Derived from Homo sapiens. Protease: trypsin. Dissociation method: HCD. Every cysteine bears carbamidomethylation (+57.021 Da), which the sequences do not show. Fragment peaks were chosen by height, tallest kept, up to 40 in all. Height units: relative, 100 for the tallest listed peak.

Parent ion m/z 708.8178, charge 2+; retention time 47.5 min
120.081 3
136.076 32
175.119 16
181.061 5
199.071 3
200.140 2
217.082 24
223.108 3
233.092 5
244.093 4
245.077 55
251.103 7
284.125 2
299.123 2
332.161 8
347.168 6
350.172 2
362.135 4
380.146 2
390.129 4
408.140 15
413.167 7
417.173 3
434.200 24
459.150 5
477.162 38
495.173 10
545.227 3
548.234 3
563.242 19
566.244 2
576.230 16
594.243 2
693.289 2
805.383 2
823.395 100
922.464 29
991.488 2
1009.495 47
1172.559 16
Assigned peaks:
ion	m/z
y1 +R	175.119
y3 +GD	347.168
y4 +S	434.200
y5 +E	563.242
y7 +IF	823.395
y8 +V	922.464
y9 +S	1009.495
y10 +Y	1172.559
b2 +DQ(+0.98)	245.077
b3 +Y	408.140
b4 +S	495.173
b5 +V	594.243
y4-17	417.173
y5-18	545.227
y6-17	693.289
y7-18	805.383
y9-18	991.488
b3-18	390.129
b4-18	477.162
b5-18	576.230
a2	217.082
a3	380.146
a5	566.244
int YS-28	223.108
int YS-18	233.092
int YS	251.103
int YSV-18	332.161
int YSV	350.172
F immonium	120.081
Y immonium	136.076
Putative IDs:
  DQ(+0.98)YSVIFESGDR	almost certain
Modified residues: deamidation on Q2; Elemental formula: C61H89N15O24; Monoisotopic mass: 1415.6205 Da; Protein: Eukaryotic translation initiation factor 3 subunit B (EIF3B, P55884); Protein positions: 304-315; Neutral mass: 1415.621 Da; Order taken from the database: D1-Q2, I6-F7, G10-D11